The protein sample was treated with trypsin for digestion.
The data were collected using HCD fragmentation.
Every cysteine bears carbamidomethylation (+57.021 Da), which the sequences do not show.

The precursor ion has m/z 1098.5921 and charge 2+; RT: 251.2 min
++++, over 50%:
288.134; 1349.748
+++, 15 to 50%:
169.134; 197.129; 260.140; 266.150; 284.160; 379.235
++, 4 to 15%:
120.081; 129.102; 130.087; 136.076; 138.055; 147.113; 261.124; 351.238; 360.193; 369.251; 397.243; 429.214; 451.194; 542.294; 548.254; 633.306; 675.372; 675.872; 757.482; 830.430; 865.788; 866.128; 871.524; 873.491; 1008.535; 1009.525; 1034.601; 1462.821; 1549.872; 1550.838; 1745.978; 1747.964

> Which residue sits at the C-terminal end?
Lysine, written K.

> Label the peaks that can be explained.
147.113	y1
757.482	y7
871.524	y8
1034.601	y9
1349.748	y12
675.372	y12^2
1462.821	y13
1549.872	y14
1745.978	y16
873.491	y16^2
288.134	b2
451.194	b3
548.254	b4
129.102	y1-H2O
130.087	y1-NH3
260.140	a2
169.134	int(PV-CO)
197.129	int(PV)
261.124	int(YP)
266.150	int(PVS-H2O)
284.160	int(PVS)
360.193	int(YPV)
397.243	int(PVSI)
120.081	Imm-F
136.076	Imm-Y
675.872	y12^2+i

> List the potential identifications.
TWYPVSIPAFYNPVTSLLK, almost certain

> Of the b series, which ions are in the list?
b2, b3 and b4.